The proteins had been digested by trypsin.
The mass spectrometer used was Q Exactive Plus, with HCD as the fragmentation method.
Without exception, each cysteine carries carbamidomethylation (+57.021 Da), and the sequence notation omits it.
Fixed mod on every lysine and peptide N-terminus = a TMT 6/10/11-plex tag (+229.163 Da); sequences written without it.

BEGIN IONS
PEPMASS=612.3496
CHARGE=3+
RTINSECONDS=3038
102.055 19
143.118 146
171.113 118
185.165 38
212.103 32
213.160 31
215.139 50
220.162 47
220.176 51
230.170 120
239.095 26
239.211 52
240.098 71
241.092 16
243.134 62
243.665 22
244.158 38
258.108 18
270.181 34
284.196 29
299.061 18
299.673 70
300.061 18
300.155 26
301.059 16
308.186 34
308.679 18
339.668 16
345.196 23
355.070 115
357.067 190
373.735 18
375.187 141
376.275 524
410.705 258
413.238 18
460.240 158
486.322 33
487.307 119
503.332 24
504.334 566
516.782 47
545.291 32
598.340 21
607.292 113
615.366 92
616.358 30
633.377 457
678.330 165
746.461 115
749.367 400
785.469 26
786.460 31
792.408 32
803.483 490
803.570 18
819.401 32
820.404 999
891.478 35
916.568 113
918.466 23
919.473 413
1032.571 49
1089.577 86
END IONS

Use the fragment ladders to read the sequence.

The precursor at m/z 612.3496, charge 3+, has a neutral mass of 1834.027 Da.

y ladder as read from the C-terminus, with water plus a proton (19.018) as the base:
y1 376.275: +357.257 = K(+229.16)
y2 504.334: +128.059 = Q
y3 633.377: +129.043 = E
y4 746.461: +113.084 = L/I
y5 803.483: +57.022 = G
y6 916.568: +113.085 = L/I
Subtracting the last y ion from MH+: 918.47 = an unread stretch

b-ion ladder, read starting at the N-terminus, from a single proton (1.007):
b1 345.196: +344.189 = D with the terminal +229.16
b3 607.292: +262.096 = a mass that would fit D + F, or M + M
b4 678.330: +71.038 = A
b5 749.367: +71.037 = A
b6 820.404: +71.037 = A
b7 919.473: +99.069 = V
b9 1089.577: +170.104 = a mass that would fit A + V, or G + L/I

These singly charged ions give only part of the sequence: D[262.096]AAAVLGLEQK. Read L as L or I.

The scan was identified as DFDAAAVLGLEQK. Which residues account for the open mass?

262.096 Da is FD, whose residues add up to 262.095.
Whole peptide: calculated 1834.024 Da, measured 1834.027.

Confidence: 99%
Peak annotations: E immonium 102.055; internal AV-CO 143.118; internal AV 171.113; internal VL-CO 185.165; internal VL 213.160; internal LE-CO 215.139; whole tag 230.170; internal EQ-H2O 240.098; internal LE 243.134; y(2)-NH3++ 244.158; internal EQ 258.108; internal VLG 270.181; internal AVL 284.196; internal GLE 300.155; y(3)-H2O++ 308.186; y(3)-NH3++ 308.679; b(1)+ 345.196; y(4)++ 373.735; y(1)+ 376.275; internal LGLE 413.238; y(2)-H2O+ 486.322; y(2)-NH3+ 487.307; y(2)+ 504.334; b(3)+ 607.292; y(3)-H2O+ 615.366; y(3)+ 633.377; b(4)+ 678.330; y(4)+ 746.461; b(5)+ 749.367; y(5)-H2O+ 785.469; y(5)-NH3+ 786.460; a(6)+ 792.408; y(5)+ 803.483; b(6)+ 820.404; a(7)+ 891.478; y(6)+ 916.568; b(7)+ 919.473; b(9)+ 1089.577